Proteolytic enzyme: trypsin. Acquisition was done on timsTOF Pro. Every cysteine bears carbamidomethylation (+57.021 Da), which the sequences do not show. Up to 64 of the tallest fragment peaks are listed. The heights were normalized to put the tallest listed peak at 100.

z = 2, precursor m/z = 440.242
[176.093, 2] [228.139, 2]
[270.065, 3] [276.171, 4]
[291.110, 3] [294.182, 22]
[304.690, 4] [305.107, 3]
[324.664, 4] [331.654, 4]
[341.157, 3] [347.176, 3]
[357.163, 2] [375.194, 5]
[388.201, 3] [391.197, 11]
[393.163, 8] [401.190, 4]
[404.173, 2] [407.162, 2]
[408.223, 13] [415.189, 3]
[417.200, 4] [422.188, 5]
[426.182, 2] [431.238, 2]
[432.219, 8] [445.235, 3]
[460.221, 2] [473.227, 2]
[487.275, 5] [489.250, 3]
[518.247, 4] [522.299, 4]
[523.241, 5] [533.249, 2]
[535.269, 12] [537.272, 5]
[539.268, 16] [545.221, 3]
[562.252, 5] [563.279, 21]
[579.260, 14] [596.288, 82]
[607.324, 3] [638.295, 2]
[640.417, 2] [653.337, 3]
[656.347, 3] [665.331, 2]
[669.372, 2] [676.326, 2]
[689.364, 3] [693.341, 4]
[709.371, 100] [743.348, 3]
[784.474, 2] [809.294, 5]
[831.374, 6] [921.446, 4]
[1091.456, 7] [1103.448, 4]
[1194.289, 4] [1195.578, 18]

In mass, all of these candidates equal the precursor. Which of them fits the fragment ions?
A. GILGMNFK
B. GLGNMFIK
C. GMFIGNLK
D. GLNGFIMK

Answer: A (GILGMNFK). b and y ions matched to peaks: 5 for A, 2 for B, 0 for C and 2 for D.

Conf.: secure
Fragment assignments: {"y2": 294.182, "y3": 408.223, "y4": 539.268, "y5": 596.288, "y6": 709.371, "y2-H2O": 276.171, "y3-NH3": 391.197, "y5-NH3": 579.260, "prec-H2O++": 431.238, "internal MNF": 393.163}